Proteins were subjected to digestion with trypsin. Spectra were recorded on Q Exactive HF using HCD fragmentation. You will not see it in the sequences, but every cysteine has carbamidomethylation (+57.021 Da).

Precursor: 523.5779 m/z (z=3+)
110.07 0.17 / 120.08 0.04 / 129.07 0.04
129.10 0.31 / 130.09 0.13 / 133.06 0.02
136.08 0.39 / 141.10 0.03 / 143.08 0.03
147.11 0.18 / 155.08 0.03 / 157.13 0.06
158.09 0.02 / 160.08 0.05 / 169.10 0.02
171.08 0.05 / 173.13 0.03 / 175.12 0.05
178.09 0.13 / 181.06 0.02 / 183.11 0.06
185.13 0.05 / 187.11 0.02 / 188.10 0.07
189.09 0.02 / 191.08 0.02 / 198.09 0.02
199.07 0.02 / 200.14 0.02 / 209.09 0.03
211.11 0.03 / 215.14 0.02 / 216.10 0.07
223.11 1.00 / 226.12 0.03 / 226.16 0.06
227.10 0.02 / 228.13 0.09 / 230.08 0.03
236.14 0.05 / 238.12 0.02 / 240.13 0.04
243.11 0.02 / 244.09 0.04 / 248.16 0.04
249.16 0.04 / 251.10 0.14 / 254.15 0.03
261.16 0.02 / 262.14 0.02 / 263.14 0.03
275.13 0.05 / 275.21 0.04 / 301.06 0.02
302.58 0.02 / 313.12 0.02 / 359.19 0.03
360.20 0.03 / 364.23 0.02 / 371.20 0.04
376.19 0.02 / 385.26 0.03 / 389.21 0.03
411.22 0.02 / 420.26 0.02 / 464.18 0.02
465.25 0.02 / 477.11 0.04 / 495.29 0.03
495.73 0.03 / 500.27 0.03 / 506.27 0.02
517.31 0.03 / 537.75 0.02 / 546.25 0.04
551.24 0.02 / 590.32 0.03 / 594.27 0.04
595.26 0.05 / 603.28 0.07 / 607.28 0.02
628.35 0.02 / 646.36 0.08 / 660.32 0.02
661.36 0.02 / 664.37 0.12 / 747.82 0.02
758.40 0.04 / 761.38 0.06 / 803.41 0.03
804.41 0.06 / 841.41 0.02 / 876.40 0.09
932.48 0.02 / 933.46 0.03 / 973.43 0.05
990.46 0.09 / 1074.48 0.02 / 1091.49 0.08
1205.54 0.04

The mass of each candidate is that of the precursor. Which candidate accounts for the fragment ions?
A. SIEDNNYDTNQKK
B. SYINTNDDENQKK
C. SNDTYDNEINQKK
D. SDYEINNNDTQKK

Result: B, SYINTNDDENQKK. Matched ions (b and y): 3 for A, 13 for B, 3 for C and 2 for D.

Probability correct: 99%
Assignments: y1-H2O 129.10, y1-NH3 130.09, immonium Y 136.08, y1 147.11, NT-CO internal 188.10, NT-H2O internal 198.09, IN-CO internal 200.14, NT internal 216.10, a2 223.11, IN internal 228.13, ND internal 230.08, NQ internal 243.11, EN internal 244.09, b2 251.10, y2 275.21, NQK internal 371.20, y3-H2O 385.26, y8^2 495.73, y4 517.31, y9-NH3^2 537.75, y9^2 546.25, y10-H2O^2 594.27, y10^2 603.28, y5-H2O 628.35, y5 646.36, y6 761.38, y7 876.40, y8-NH3 973.43, y8 990.46, y9-NH3 1074.48, y9 1091.49, y10 1205.54